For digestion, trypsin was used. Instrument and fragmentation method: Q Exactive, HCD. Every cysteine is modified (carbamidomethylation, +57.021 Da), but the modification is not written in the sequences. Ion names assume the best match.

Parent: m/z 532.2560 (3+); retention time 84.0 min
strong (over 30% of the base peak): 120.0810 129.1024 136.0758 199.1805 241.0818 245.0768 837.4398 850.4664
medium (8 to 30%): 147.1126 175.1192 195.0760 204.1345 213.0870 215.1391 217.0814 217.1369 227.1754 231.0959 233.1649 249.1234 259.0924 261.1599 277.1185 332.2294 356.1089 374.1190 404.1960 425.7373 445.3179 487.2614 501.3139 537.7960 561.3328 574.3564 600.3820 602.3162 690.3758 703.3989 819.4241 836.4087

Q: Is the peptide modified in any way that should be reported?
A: No, nothing to report.

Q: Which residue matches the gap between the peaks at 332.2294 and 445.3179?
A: The gap comes to 113.0885. The residue that fits is leucine or isoleucine (L/I), residue mass 113.0841.

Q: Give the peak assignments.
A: 147.1126 y1 +K, 204.1345 y2 +G, 332.2294 y3 +K, 445.3179 y4 +L, 574.3564 y5 +E, 703.3989 y6 +E, 850.4664 y7 +F, 425.7373 y7 2+, 259.0924 b2 +EE, 374.1190 b3 +D, 129.1024 y1-H2O, 537.7960 y9-H2O 2+, 602.3162 y10-H2O 2+, 241.0818 b2-H2O, 356.1089 b3-H2O, 231.0959 a2, 217.0814 internal ED-CO, 233.1649 internal IF-CO, 245.0768 internal ED, 249.1234 internal FE-CO, 261.1599 internal IF, 277.1185 internal FE, 120.0810 immonium F

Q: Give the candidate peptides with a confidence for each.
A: EEDEEIFEELKGK
Estimated probability: 99%